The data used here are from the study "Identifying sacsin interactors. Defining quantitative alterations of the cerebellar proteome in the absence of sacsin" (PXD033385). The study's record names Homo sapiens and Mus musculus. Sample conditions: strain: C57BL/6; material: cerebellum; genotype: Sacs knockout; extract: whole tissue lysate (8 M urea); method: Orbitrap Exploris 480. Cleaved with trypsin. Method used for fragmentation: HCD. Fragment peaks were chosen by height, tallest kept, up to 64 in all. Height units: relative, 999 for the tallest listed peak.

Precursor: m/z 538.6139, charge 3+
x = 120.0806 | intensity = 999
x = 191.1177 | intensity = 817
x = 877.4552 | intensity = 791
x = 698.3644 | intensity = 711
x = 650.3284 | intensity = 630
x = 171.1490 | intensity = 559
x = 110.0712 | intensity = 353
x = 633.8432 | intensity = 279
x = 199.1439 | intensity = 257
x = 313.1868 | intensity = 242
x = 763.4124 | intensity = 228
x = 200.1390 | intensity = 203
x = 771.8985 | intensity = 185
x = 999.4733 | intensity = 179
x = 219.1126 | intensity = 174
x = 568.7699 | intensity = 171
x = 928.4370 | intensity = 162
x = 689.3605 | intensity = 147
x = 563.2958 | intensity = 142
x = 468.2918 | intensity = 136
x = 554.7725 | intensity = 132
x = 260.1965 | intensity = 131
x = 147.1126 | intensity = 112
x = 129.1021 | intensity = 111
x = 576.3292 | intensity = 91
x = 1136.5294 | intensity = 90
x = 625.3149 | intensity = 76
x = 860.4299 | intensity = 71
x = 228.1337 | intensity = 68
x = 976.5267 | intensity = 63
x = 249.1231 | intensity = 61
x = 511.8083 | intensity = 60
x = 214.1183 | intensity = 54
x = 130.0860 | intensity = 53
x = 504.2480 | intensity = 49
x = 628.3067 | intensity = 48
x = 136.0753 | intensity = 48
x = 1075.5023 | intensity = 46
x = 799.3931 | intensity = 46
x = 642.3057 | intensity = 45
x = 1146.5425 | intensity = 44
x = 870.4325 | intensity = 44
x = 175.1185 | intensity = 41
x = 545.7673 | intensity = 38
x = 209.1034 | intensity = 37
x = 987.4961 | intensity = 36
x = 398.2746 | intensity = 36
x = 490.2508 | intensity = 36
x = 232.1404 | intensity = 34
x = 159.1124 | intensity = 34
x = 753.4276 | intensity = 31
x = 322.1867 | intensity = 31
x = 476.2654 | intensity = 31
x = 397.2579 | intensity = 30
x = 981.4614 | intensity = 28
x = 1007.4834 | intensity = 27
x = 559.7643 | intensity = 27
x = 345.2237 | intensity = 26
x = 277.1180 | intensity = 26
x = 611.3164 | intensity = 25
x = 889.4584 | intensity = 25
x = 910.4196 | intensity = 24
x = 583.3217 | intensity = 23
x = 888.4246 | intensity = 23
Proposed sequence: AFEDELRGLDAHLK
P(correct): 0.99
Alternatives: nothing close
Elemental formula: C71H112N20O23; Precursor error: -0.6 ppm; Share of listed intensity explained: 48%; From protein: Spectrin beta chain, erythrocytic (Sptb, P15508); Protein's organism: Mus musculus; Observed mass: 1612.820 Da
Marked peaks:
x = 120.0806 | intensity = 999 | annotation = F immonium
x = 191.1177 | intensity = 817 | annotation = a2
x = 877.4552 | intensity = 791 | annotation = none
x = 698.3644 | intensity = 711 | annotation = y12^2
x = 650.3284 | intensity = 630 | annotation = none
x = 171.1490 | intensity = 559 | annotation = none
x = 110.0712 | intensity = 353 | annotation = H immonium
x = 633.8432 | intensity = 279 | annotation = y11^2
x = 199.1439 | intensity = 257 | annotation = none
x = 313.1868 | intensity = 242 | annotation = none
x = 763.4124 | intensity = 228 | annotation = none
x = 200.1390 | intensity = 203 | annotation = none
x = 771.8985 | intensity = 185 | annotation = y13^2
x = 999.4733 | intensity = 179 | annotation = none
x = 219.1126 | intensity = 174 | annotation = b2
x = 568.7699 | intensity = 171 | annotation = none
x = 928.4370 | intensity = 162 | annotation = none
x = 689.3605 | intensity = 147 | annotation = y12-H2O^2
x = 563.2958 | intensity = 142 | annotation = none
x = 468.2918 | intensity = 136 | annotation = y4
x = 554.7725 | intensity = 132 | annotation = none
x = 260.1965 | intensity = 131 | annotation = y2
x = 147.1126 | intensity = 112 | annotation = y1
x = 129.1021 | intensity = 111 | annotation = y1-H2O
x = 576.3292 | intensity = 91 | annotation = y10^2
x = 1136.5294 | intensity = 90 | annotation = none
x = 625.3149 | intensity = 76 | annotation = none
x = 860.4299 | intensity = 71 | annotation = none
x = 228.1337 | intensity = 68 | annotation = none
x = 976.5267 | intensity = 63 | annotation = none
x = 249.1231 | intensity = 61 | annotation = internal-FE-CO
x = 511.8083 | intensity = 60 | annotation = y9^2
x = 214.1183 | intensity = 54 | annotation = none
x = 130.0860 | intensity = 53 | annotation = y1-NH3
x = 504.2480 | intensity = 49 | annotation = none
x = 628.3067 | intensity = 48 | annotation = none
x = 136.0753 | intensity = 48 | annotation = none
x = 1075.5023 | intensity = 46 | annotation = none
x = 799.3931 | intensity = 46 | annotation = none
x = 642.3057 | intensity = 45 | annotation = none
x = 1146.5425 | intensity = 44 | annotation = b10
x = 870.4325 | intensity = 44 | annotation = none
x = 175.1185 | intensity = 41 | annotation = none
x = 545.7673 | intensity = 38 | annotation = none
x = 209.1034 | intensity = 37 | annotation = internal-AH
x = 987.4961 | intensity = 36 | annotation = none
x = 398.2746 | intensity = 36 | annotation = none
x = 490.2508 | intensity = 36 | annotation = none
x = 232.1404 | intensity = 34 | annotation = none
x = 159.1124 | intensity = 34 | annotation = none
x = 753.4276 | intensity = 31 | annotation = y7
x = 322.1867 | intensity = 31 | annotation = internal-AHL
x = 476.2654 | intensity = 31 | annotation = none
x = 397.2579 | intensity = 30 | annotation = y3
x = 981.4614 | intensity = 28 | annotation = none
x = 1007.4834 | intensity = 27 | annotation = none
x = 559.7643 | intensity = 27 | annotation = none
x = 345.2237 | intensity = 26 | annotation = none
x = 277.1180 | intensity = 26 | annotation = internal-FE
x = 611.3164 | intensity = 25 | annotation = none
x = 889.4584 | intensity = 25 | annotation = none
x = 910.4196 | intensity = 24 | annotation = none
x = 583.3217 | intensity = 23 | annotation = y5
x = 888.4246 | intensity = 23 | annotation = none